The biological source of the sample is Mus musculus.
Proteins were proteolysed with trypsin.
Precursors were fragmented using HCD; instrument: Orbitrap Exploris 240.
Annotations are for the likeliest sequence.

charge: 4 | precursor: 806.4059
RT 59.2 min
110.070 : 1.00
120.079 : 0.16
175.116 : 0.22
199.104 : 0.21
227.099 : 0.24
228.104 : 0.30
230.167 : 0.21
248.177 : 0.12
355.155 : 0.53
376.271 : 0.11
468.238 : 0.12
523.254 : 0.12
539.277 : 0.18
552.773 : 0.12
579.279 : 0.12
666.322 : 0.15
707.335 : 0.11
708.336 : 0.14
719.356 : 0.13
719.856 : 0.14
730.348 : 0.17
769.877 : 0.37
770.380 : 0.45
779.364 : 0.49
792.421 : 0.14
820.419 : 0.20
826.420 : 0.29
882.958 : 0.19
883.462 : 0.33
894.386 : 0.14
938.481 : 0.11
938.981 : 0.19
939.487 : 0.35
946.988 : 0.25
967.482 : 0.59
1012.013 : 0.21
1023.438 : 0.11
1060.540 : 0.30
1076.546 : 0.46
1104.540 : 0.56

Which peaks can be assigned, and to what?
110.070 = immonium H, 120.079 = immonium F, 175.116 = y(1)+, 199.104 = int(PE-CO), 227.099 = int(PE), 230.167 = cleaved tag, 355.155 = int(PEQ), 468.238 = int(PEQL), 523.254 = y(4)+, 552.773 = b(9)++, 579.279 = b(5)+, 707.335 = b(6)+, 708.336 = y(6)+, 719.356 = y(11)++, 719.856 = y(11)++ iso1, 769.877 = y(12)++, 770.380 = y(12)++ iso1, 779.364 = y(7)+, 792.421 = a(7)+, 820.419 = b(7)+, 826.420 = y(13)++, 882.958 = y(14)++, 883.462 = y(14)++ iso1, 894.386 = y(8)+, 938.481 = y(15)-NH3++, 938.981 = y(15)-NH3++ iso1, 939.487 = a(8)+, 946.988 = y(15)++, 967.482 = b(8)+, 1023.438 = y(9)+, 1076.546 = a(9)+, 1104.540 = b(9)+

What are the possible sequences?
TGTYRQLFHPEQLITGK(+229.16)EDAANNYAR
Assignment confidence: 99%
Runners-up: none

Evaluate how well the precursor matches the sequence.
m/z calculated: 806.4178. Resulting error: -14.7 ppm.